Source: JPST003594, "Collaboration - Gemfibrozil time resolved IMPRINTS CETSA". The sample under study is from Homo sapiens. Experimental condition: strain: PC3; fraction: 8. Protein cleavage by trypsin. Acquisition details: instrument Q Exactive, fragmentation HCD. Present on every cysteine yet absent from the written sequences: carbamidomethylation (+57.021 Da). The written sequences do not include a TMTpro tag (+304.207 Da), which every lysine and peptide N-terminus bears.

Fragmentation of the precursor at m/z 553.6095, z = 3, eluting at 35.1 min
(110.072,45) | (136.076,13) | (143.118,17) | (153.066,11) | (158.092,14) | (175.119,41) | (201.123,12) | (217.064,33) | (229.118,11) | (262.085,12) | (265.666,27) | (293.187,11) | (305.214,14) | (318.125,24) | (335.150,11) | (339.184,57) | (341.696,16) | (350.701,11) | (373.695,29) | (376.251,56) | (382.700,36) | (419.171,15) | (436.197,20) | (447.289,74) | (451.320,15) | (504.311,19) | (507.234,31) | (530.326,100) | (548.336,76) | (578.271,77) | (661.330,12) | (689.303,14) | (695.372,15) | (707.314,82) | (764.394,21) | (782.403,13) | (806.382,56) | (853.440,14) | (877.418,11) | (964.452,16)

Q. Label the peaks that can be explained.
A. y1-NH3 (158.092), y1 (175.119), int. VE-CO (201.123), int. VE (229.118), int. TC (262.085), whole tag (305.214), y2-NH3 (318.125), y2 (335.150), b1 (376.251), y3-NH3 (419.171), y3 (436.197), b2 (447.289), y4 (507.234), b3-H2O (530.326), b3 (548.336), y5 (578.271), y6-H2O (689.303), b4 (695.372), y6 (707.314), b5-H2O (764.394), b5 (782.403), y7 (806.382), b6 (853.440), y8 (877.418), y9 (964.452)

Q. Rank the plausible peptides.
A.
1) AATM[+15.9949]SAVEAATCR | 0.99

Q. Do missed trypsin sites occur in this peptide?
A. The peptide contains none.

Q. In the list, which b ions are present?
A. b1, b2, b3, b4, b5 and b6.